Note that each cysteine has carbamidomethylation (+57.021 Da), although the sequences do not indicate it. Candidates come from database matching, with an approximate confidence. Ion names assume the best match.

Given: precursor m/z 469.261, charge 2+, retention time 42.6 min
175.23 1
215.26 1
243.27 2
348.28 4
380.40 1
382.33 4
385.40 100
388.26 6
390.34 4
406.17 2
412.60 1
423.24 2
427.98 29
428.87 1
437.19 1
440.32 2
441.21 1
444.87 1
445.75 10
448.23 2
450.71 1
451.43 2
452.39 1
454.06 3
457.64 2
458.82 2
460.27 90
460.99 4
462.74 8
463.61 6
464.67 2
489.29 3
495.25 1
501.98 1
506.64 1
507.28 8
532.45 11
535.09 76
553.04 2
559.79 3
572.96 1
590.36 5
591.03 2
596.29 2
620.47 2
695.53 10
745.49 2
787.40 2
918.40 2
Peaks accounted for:
ion	m/z
y(3) +PLR	385.40
y(4) +F	532.45
y(5) +Y	695.53
y(5)(2+)	348.28
b(3) +ELY	406.17
b(3)-H2O	388.26
b(6)-H2O	745.49
p-H2O(2+)	460.27
Possible identities:
1. ELYFPLR [40%]
2. EIYFPLR [40%]
The I/L forms fit the peaks equally well.
Neutral mass: 936.507 Da

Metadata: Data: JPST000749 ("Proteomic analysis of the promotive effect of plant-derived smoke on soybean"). The study uses proteomics to examine how plant-derived smoke promotes the growth of soybean. Protein extraction and digestion followed by LC-MS/MS on an LTQ Orbitrap. Recorded for this sample: organism: Glycine max (soybean). enzyme=trypsin. The measurements were made on LTQ Orbitrap. Fragments were measured at unit resolution, so match them within 0.5 m/z.